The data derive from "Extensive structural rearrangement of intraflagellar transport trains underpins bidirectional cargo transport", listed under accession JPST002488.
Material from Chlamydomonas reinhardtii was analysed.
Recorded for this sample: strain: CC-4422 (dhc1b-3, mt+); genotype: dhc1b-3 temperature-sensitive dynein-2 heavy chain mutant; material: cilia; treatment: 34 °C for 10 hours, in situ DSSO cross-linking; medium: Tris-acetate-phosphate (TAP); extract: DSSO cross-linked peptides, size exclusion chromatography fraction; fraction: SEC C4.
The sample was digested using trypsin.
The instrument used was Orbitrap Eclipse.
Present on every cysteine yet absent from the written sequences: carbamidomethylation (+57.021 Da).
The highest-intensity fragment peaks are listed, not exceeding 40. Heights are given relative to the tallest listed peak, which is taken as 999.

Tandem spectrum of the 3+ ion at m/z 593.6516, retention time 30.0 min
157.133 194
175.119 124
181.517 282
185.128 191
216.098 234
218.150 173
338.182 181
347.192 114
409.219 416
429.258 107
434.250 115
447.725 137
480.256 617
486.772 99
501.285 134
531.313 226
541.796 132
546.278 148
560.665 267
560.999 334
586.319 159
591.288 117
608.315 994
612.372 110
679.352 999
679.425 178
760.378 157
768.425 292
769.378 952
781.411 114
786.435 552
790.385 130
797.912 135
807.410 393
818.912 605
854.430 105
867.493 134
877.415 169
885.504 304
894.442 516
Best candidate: ALGKIESSVSQAQAAYR
Confidence in the match: almost certain, 99%
PTMs: none
Formula: C76H127N23O26
Precursor error: +0.4 ppm
Share of listed intensity explained: 66%
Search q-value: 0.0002
Ions assigned: 679.352 -> y6 | 608.315 -> y5 | 480.256 -> y4 | 786.435 -> b8 | 894.442 -> y8 | 409.219 -> y3 | 807.410 -> y7 | 885.504 -> b9 | 768.425 -> b8-H2O | 216.098 -> int. SQ | 157.133 -> a2 | 185.128 -> b2 | 338.182 -> y2 | 877.415 -> y8-NH3 | 586.319 -> b12^2+ | 447.725 -> y8^2+ | 797.912 -> y15^2+ | 867.493 -> b9-H2O | 541.796 -> b11-H2O^2+ | 790.385 -> y7-NH3 | 175.119 -> y1 | 591.288 -> y5-NH3 | 434.250 -> b9-H2O^2+ | 612.372 -> b6 | 486.772 -> b10^2+